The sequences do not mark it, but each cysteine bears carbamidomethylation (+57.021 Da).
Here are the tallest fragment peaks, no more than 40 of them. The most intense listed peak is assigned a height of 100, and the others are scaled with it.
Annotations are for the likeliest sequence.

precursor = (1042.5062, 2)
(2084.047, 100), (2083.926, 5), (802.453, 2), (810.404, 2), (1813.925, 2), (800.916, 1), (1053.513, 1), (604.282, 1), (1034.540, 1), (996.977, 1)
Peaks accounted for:
802.453 → y7
ID: KSAGEEPLPEEDPSNPIFK
Certainty: possible
Alternative assignments: none
Precursor neutral mass: 2082.998 Da

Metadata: The sample was taken from Arabidopsis thaliana. Experimental condition: material: seedlings; time: 10 days; extract: anti-GFP immunoprecipitation. Enzyme: trypsin. MS instrument: timsTOF Pro | fragmentation: CID.